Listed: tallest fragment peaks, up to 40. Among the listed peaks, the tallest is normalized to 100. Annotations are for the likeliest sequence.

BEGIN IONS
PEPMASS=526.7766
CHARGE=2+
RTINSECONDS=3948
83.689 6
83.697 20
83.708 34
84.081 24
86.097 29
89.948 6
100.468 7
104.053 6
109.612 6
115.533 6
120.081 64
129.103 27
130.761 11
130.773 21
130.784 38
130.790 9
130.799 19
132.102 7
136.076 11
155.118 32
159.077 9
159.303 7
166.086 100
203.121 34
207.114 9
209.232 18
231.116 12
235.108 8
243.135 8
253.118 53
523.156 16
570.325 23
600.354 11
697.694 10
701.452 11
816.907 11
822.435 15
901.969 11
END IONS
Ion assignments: 166.086 -> y1 +F, 253.118 -> y2 +S, 822.435 -> y7, 231.116 -> b2 +VM, 600.354 -> b5 +KQL, 235.108 -> y2-18, 203.121 -> a2, 159.077 -> int(AS), 243.135 -> int(LE), 84.081 -> immonium K-17, 86.097 -> immonium L/I, 104.053 -> immonium M, 120.081 -> immonium F
Match: VMKQLEASF
How sure: 98%
PTMs: none | Formula: C47H77N11O14S | Monoisotopic mass: 1051.5372 Da | Precursor mass error: +1.4 ppm | Intensity explained: 50% | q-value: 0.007 | Protein: Rho family-interacting cell polarization regulator 2 (RIPOR2, Q9Y4F9) | Organism: Homo sapiens | Measured neutral mass: 1051.539 Da

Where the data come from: Sample organism: Homo sapiens. Sample conditions: material: leukemic blasts; clinical group: acute myeloid leukemia; extract: MHC class I peptides. The analysis was done without digesting the sample with a protease. The data come from Q Exactive HF.